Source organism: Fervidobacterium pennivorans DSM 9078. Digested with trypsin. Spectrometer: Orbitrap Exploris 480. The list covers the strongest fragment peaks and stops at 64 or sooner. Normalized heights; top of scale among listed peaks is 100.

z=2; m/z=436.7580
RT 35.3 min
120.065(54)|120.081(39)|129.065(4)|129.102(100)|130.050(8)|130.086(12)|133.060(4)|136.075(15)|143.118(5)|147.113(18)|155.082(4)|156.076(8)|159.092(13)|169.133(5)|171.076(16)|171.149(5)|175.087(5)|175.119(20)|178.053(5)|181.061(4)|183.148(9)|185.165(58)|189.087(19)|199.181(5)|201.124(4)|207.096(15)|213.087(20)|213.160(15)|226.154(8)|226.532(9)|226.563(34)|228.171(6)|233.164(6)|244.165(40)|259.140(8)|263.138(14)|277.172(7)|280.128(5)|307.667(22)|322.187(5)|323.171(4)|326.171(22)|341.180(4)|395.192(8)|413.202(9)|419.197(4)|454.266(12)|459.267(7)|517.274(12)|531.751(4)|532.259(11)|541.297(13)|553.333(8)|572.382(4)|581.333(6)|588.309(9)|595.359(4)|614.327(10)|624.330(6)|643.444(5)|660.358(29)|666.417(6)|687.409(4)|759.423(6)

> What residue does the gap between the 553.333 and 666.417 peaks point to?
Difference 113.084, in line with leucine or isoleucine (L/I) (residue mass 113.084).

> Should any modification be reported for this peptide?
No modifications to list.

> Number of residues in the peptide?
It has 8 residues.

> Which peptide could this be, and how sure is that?
LVKPDLST, 99%

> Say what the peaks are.
y1+ (120.07), y2+ (207.10), y5+ (532.26), y6+ (660.36), y7+ (759.42), b2+ (213.16), b5+ (553.33), b5++ (277.17), b6+ (666.42), y2-H2O+ (189.09), a2+ (185.17), int(PDL) (326.17), int(KPD) (341.18), int(PDLS) (413.20), int(KPDL) (454.27)

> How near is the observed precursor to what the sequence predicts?
Against the calculated m/z of 436.7580, the error is 0.0 ppm.

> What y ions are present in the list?
y1, y2, y5, y6 and y7.